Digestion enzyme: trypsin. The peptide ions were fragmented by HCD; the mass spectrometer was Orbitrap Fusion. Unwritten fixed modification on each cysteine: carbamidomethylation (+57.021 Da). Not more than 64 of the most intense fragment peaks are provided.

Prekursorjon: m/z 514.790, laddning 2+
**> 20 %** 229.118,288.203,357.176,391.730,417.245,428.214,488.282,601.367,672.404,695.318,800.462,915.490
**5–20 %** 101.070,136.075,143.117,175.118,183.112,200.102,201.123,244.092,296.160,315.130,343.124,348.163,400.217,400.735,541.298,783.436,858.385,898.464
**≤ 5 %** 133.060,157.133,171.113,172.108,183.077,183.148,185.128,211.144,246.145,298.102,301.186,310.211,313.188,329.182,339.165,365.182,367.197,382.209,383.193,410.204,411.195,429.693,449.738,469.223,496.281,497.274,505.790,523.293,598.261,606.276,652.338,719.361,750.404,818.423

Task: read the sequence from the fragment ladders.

The neutral mass is 1027.565 Da for the 2+ precursor at m/z 514.790.

Series: y; read from: C-terminus; start: water plus a proton (19.018):
y1 175.118: +156.100 = R
y2 288.203: +113.085 = L/I
y3 417.245: +129.042 = E
y4 488.282: +71.037 = A
y5 601.367: +113.085 = L/I
y6 672.404: +71.037 = A
y7 800.462: +128.058 = Q
y8 915.490: +115.028 = D
Last y ion to whole peptide (MH+): 113.08 = L/I

b series, read from the N-terminus, starting from a proton (1.007):
b2 229.118: +228.111 = tentatively D + L/I, or E + V, or M + P, order unknown
b3 357.176: +128.058 = Q
b4 428.214: +71.038 = A
b5 541.298: +113.084 = L/I

Assigned peptide LDQALAELR, theoretical mass 1027.566 Da. The ladders do not distinguish L from I.

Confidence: confident, 99%
Fragment ions:
- Imm-Q, 101.070
- int AL-CO, 157.133
- int QA-CO, 172.108
- y1, 175.118
- int AL, 185.128
- int QA, 200.102
- a2, 201.123
- b2, 229.118
- int DQ, 244.092
- y2, 288.203
- y5++, 301.186
- int QAL, 313.188
- int DQA, 315.130
- a3, 329.182
- b3-H2O, 339.165
- b3, 357.176
- y7-H2O++, 391.730
- y3-NH3, 400.217
- y7++, 400.735
- b4-H2O, 410.204
- y3, 417.245
- b4, 428.214
- y8-NH3++, 449.738
- y4, 488.282
- parent-H2O++, 505.790
- b5-H2O, 523.293
- b5, 541.298
- y5, 601.367
- y6, 672.404
- y7-NH3, 783.436
- y7, 800.462
- y8-NH3, 898.464
- y8, 915.490